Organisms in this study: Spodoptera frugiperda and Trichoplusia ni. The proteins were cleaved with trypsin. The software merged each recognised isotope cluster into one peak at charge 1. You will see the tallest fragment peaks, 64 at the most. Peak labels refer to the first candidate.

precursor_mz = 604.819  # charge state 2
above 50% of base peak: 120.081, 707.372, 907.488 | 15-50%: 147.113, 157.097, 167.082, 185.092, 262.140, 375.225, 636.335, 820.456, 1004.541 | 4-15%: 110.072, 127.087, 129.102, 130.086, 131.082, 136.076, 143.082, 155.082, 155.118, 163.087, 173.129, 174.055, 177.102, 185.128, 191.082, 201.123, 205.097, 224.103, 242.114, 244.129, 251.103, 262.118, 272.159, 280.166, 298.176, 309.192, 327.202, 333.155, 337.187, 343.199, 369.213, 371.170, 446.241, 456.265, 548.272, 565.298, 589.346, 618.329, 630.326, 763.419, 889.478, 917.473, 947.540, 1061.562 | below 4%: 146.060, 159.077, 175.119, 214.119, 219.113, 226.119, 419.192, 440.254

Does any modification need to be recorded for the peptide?
Yes. To report: oxidation to kynurenine on W8.

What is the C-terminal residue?
The residue is lysine (K).

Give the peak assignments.
147.113 y1 +K | 262.140 y2 +D | 375.225 y3 +L | 565.298 y4 +W[Trp->Kynurenin] | 636.335 y5 +A | 707.372 y6 +A | 820.456 y7 +L | 907.488 y8 +S | 1004.541 y9 +P | 1061.562 y10 +G | 205.097 b2 +FG | 129.102 y1-H2O | 130.086 y1-NH3 | 244.129 y2-H2O | 548.272 y4-NH3 | 618.329 y5-H2O | 889.478 y8-H2O | 371.170 b4-H2O | 177.102 a2 | 127.087 int GP-CO | 143.082 int AA | 155.082 int GP | 157.097 int PS-CO | 167.082 int PS-H2O | 173.129 int SL-CO | 185.092 int PS | 185.128 int LA | 201.123 int SL | 224.103 int GPS-H2O | 242.114 int GPS | 262.118 int AW[Trp->Kynurenin] | 272.159 int SLA | 280.166 int PSL-H2O | 298.176 int PSL | 333.155 int AAW[Trp->Kynurenin] | 343.199 int SLAA | 369.213 int PSLA | 419.192 int W[Trp->Kynurenin]LD | 446.241 int LAAW[Trp->Kynurenin] | 630.326 int PSLAAW[Trp->Kynurenin] | 120.081 imm(F)

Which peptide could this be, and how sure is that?
* FGPSLAAW[Trp->Kynurenin]LDK (confidence 90%)

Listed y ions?
y1, y2, y3, y4, y5, y6, y7, y8, y9 and y10.

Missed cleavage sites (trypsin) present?
Missed cleavages: none.

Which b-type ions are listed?
b2.